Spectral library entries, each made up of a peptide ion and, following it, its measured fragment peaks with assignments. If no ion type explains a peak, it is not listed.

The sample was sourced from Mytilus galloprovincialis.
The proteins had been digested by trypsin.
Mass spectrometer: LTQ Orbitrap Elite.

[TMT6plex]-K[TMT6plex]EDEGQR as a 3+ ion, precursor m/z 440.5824
101.071;0.14 <imm. Q>
102.055;0.14 <imm. E>
112.087;0.08 <imm. R-NH3>
158.093;0.23 <y_1-NH3>
175.119;0.75 <y_1>
230.171;1.00 <tag ion>
286.152;0.07 <y_2-NH3>
303.179;0.07 <y_2>
343.173;0.08 <y_3-NH3>
358.740;0.06 <b_2(2+)>
360.200;0.44 <y_3>
471.232;0.07 <y_4-H2O>
472.218;0.06 <y_4-NH3>
489.241;0.76 <y_4>
587.245;0.08 <y_5-NH3>
604.269;0.29 <y_5>
733.311;0.22 <y_6>
831.491;0.77 <b_3>
932.545;0.19 <a_4>
960.541;0.25 <b_4>
1017.565;0.19 <b_5>
1319.732;0.29 <prec>
How sure: 99%

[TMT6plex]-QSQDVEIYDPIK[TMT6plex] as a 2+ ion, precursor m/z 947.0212
136.075;0.10 <imm. Y>
230.170;0.88 <tag ion>
330.234;0.25 <a_1>
331.126;0.08 <internal SQD>
358.229;0.46 <b_1>
376.275;0.48 <y_1>
392.182;0.03 <internal IYD>
417.266;0.03 <a_2>
489.359;0.09 <y_2>
545.323;0.09 <a_3>
573.318;0.10 <b_3>
586.412;1.00 <y_3>
671.319;0.06 <b_4-NH3>
688.346;0.88 <b_4>
701.439;0.08 <y_4>
759.417;0.06 <a_5>
787.414;0.23 <b_5>
864.499;0.05 <y_5>
888.458;0.11 <a_6>
916.458;0.58 <b_6>
1029.542;0.10 <b_7>
1192.601;0.04 <b_8>
1290.601;0.05 <b_9-NH3>
1307.632;0.21 <b_9>
How sure: 99%

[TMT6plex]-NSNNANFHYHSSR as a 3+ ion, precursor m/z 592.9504
110.071;1.00 <imm. H>
120.080;0.21 <imm. F>
175.119;0.10 <y_1>
230.171;0.21 <tag ion>
344.213;0.14 <b_1>
486.243;0.16 <y_4>
545.288;0.24 <b_3>
649.303;0.33 <y_5>
659.331;0.17 <b_4>
844.410;0.21 <b_6>
How sure: 99%

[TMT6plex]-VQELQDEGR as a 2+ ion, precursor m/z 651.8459
101.071;0.10 <imm. Q>
102.055;0.06 <imm. E>
112.087;0.07 <imm. R-NH3>
157.109;0.02 <y_1-H2O>
158.092;0.25 <y_1-NH3>
175.119;0.36 <y_1>
215.114;0.15 <y_2-NH3>
230.170;1.00 <tag ion>
232.140;0.38 <y_2>
301.244;0.27 <a_1>
329.238;0.32 <b_1>
343.171;0.04 <y_3-H2O>
344.156;0.03 <y_3-NH3>
353.182;0.04 <internal QEL-H2O>
357.176;0.09 <internal LQD>
361.183;0.65 <y_3>
371.192;0.10 <internal QEL>
373.134;0.02 <internal QDE>
429.303;0.03 <a_2>
457.297;0.22 <b_2>
459.183;0.05 <y_4-NH3>
476.209;0.08 <y_4>
486.218;0.03 <internal ELQD>
558.344;0.15 <a_3>
586.339;0.61 <b_3>
587.242;0.05 <y_5-NH3>
604.265;0.03 <y_5>
671.428;0.07 <a_4>
699.423;0.23 <b_4>
717.353;0.21 <y_6>
827.481;0.07 <b_5>
846.392;0.10 <y_7>
925.476;0.04 <b_6-NH3>
942.509;0.22 <b_6>
956.439;0.03 <y_8-H2O>
957.427;0.10 <y_8-NH3>
974.455;0.16 <y_8>
1302.679;0.23 <prec>
How sure: 99%

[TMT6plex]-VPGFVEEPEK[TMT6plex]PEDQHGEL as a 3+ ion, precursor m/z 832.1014
102.054;0.05 <imm. E>
110.071;0.41 <imm. H>
120.081;0.12 <imm. F>
230.170;1.00 <tag ion>
301.243;0.41 <a_1>
302.150;0.17 <internal PGF>
306.119;0.06 <internal HGE-H2O>
324.130;0.03 <internal HGE>
329.238;0.37 <b_1>
342.127;0.03 <internal PED>
401.218;0.04 <internal PGFV>
455.224;0.08 <y_4>
470.187;0.02 <internal PEDQ>
483.312;0.14 <b_3>
530.261;0.04 <internal PGFVE>
566.256;0.02 <y_5-NH3>
584.359;0.09 <internal PEK[TMT6plex]>
602.384;0.08 <a_4>
630.380;0.25 <b_4>
659.303;0.05 <internal PGFVEE>
664.266;0.02 <internal PEDQHG>
713.400;0.02 <internal EPEK[TMT6plex]>
729.448;0.10 <b_5>
858.491;0.08 <b_6>
924.396;0.04 <y_8>
925.482;0.12 <internal PEK[TMT6plex]PED>
987.533;0.09 <b_7>
1570.878;0.03 <b_10>
1912.001;0.06 <b_13>
How sure: 99%

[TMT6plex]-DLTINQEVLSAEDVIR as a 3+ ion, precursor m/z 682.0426
175.119;0.25 <y_1>
230.171;0.10 <tag ion>
316.114;0.22 <internal AED>
345.198;0.16 <b_1>
387.271;0.20 <y_3>
430.287;0.15 <a_2>
458.280;0.32 <b_2>
541.319;0.33 <b_3-H2O>
559.329;1.00 <b_3>
672.413;0.43 <b_4>
786.453;0.41 <b_5>
789.408;0.35 <y_7>
902.492;0.39 <y_8>
914.510;0.15 <b_6>
1001.559;0.28 <y_9>
1043.554;0.19 <b_7>
How sure: 99%